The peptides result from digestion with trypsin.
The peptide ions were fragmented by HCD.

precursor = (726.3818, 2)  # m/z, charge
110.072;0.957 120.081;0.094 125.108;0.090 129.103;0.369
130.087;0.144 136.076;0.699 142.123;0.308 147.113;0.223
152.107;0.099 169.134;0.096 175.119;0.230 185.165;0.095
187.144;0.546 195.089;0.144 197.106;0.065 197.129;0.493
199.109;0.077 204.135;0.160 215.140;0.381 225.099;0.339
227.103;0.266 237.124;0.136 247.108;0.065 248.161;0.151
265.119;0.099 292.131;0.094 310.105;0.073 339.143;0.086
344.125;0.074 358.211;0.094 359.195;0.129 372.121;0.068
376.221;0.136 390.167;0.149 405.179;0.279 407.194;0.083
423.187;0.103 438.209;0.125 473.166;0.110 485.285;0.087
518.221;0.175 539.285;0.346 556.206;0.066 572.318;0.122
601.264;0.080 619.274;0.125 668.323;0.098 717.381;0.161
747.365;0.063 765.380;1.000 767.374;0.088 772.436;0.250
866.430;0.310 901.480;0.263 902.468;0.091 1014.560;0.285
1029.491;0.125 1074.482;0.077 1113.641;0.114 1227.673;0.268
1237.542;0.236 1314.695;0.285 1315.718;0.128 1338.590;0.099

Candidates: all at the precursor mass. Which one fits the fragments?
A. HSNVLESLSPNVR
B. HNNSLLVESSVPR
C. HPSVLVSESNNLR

HSNVLESLSPNVR, option A.

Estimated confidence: 0.99
Fragment annotation: 175.119 is y(1); 485.285 is y(4); 572.318 is y(5); 772.436 is y(7); 901.480 is y(8); 1014.560 is y(9); 1113.641 is y(10); 1227.673 is y(11); 1314.695 is y(12); 225.099 is b(2); 339.143 is b(3); 438.209 is b(4); 767.374 is b(7); 197.106 is a(2); 717.381 is parent-H2O++; 110.072 is imm H